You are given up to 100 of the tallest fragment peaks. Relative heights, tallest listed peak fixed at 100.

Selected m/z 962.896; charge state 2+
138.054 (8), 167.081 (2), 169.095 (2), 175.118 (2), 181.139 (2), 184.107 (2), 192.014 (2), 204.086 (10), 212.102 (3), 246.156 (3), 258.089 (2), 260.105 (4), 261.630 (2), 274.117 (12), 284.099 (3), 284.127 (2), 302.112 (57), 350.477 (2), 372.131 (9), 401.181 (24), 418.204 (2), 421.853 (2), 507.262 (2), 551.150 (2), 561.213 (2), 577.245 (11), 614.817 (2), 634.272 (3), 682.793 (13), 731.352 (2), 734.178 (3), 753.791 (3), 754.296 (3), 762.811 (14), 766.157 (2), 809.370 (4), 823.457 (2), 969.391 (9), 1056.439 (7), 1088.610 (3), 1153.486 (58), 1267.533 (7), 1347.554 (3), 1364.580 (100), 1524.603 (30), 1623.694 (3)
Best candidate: DWVC(+57.02)PNPSC(+57.02)GNMNFAR - high
Chemical formula: C80H117N25O25S3; Calculated monoisotopic mass: 1923.7815 Da; Bonds covered: 11 of 15; Protein match: TATA-binding protein-associated factor 2N (TAF15, Q92804); Observed mass: 1923.777 Da
Identified fragments: 175.118 -> y1; 246.156 -> y2; 507.262 -> y4; 809.370 -> y7; 969.391 -> y8; 1056.439 -> y9; 1153.486 -> y10; 577.245 -> y10 2+; 1267.533 -> y11; 634.272 -> y11 2+; 1364.580 -> y12; 682.793 -> y12 2+; 1524.603 -> y13; 762.811 -> y13 2+; 1623.694 -> y14; 302.112 -> b2; 401.181 -> b3; 561.213 -> b4; 1347.554 -> y12-NH3; 753.791 -> y13-H2O 2+; 284.099 -> b2-H2O; 754.296 -> b6-H2O; 274.117 -> a2; 184.107 -> int PN-CO; 212.102 -> int PN; 258.089 -> int C(+57.02)P; 260.105 -> int VC(+57.02); 372.131 -> int C(+57.02)PN

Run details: Source species: Homo sapiens. Experimental condition: strain: HCA2-hTert; material: primary fibroblasts; genotype: wild type; treatment: heavy SILAC labeling (13C6 Arg, 13C6 Lys); time: 4 days of labeling; medium: SILAC MEM with 15% dialyzed FBS; setting: confluent quiescent culture; fraction: 6. Fragmentation mode: HCD.